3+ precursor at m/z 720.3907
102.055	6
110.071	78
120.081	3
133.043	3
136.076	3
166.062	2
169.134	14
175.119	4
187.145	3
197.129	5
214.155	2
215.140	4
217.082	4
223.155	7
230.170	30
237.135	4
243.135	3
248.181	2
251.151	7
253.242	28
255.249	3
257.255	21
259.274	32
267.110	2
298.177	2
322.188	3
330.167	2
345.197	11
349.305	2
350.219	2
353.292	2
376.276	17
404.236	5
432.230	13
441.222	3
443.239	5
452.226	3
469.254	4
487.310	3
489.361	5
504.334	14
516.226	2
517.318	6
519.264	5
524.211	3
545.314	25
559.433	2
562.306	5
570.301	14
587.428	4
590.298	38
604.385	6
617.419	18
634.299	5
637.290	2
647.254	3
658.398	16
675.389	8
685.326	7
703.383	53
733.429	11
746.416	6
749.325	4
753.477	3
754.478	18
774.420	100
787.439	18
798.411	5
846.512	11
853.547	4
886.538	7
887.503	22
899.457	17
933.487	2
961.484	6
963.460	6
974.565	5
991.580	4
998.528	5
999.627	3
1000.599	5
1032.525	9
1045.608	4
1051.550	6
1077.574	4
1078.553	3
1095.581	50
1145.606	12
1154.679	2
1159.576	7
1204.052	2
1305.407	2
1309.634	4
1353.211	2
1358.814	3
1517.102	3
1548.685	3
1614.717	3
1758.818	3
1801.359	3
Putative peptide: [TMT6plex]-DSSALAILPVTLDTPM[Oxidation]NR 0.99
Formula: C90[13C]4H160N23[15N]O31S | Theoretical neutral mass: 2158.1507 Da | Precursor error: -0.2 ppm | Cleavages seen: 12 of 17 | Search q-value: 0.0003 | From protein: Dihydropteridine reductase (MGAL_10B048797, A0A8B6E8V1) | Position in protein: 168-185 | Species: Mytilus galloprovincialis | Measured neutral mass: 2158.150 Da | Residues whose order the peaks leave open: P9-V10, T11-L12, T14-N17
Ion assignments:
- y1, 175.119
- whole tag, 230.170
- internal-PVT, 298.177
- internal-TLD, 330.167
- b1, 345.197
- a2, 404.236
- b2, 432.230
- y4-CH4SO, 469.254
- y4-NH3, 516.226
- b3, 519.264
- a4, 562.306
- y5-CH4SO, 570.301
- b4, 590.298
- y5, 634.299
- a5, 675.389
- y6-CH4SO, 685.326
- b5, 703.383
- y6, 749.325
- b6, 774.420
- y7-CH4SO, 798.411
- b7, 887.503
- y8-CH4SO, 899.457
- y8, 963.460
- y9-CH4SO, 998.528
- y10-CH4SO, 1095.581
- y10, 1159.576

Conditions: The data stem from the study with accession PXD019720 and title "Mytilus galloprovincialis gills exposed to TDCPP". In terms of species, the sample is from Mytilus galloprovincialis. Gill proteins extracted in urea/thiourea/CHAPS, pooled (4 gills), acetone-precipitated, reduced, alkylated, trypsin-digested, TMT6plex-labelled, high-pH reversed-phase fractionated (8 fractions); nanoLC-MS/MS on an LTQ Orbitrap Elite. Recorded for this sample: run type: fraction series; material: gills; mixed conditions: control, solvent control (acetone) and TDCPP 10 µg/L at 7 and 28 days; extract: high pH reversed-phase peptide fraction; fraction: fraction 5. Protease: trypsin. Instrument used: LTQ Orbitrap Elite.